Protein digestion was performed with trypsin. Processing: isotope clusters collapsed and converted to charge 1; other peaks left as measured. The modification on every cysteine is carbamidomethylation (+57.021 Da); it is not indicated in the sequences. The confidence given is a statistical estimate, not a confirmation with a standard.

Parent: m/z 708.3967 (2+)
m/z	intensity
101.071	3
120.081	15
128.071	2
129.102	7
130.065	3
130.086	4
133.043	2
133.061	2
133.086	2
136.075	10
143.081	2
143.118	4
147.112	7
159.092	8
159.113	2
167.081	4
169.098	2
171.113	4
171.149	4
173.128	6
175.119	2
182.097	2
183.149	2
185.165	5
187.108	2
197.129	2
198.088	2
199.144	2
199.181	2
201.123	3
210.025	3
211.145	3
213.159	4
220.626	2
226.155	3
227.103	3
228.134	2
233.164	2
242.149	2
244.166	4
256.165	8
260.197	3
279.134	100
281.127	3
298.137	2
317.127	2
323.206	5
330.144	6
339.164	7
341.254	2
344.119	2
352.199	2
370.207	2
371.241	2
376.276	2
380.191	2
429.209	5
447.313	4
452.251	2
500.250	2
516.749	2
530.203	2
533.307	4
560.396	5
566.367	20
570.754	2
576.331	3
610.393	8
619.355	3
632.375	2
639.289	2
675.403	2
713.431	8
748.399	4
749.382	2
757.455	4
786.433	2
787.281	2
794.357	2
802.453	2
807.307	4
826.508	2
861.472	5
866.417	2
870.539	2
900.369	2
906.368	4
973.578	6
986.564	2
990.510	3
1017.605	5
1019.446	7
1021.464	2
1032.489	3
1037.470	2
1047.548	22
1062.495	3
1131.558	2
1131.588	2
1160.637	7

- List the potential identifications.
  AALLGELETFPVR
Estimated confidence: firm, 99%

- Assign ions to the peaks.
  y9 1047.548
imm. F 120.081
b3 256.165
y10 1160.637
y7 861.472
y6 748.399
y5 619.355
y1 175.119
y3 371.241
b2 143.081

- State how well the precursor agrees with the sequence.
  The calculated m/z comes out at 708.3983, for an error of -2.2 ppm.

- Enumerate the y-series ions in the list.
  y1, y3, y5, y6, y7, y9 and y10.

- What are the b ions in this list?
  b2 and b3.

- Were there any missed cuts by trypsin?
  No missed sites.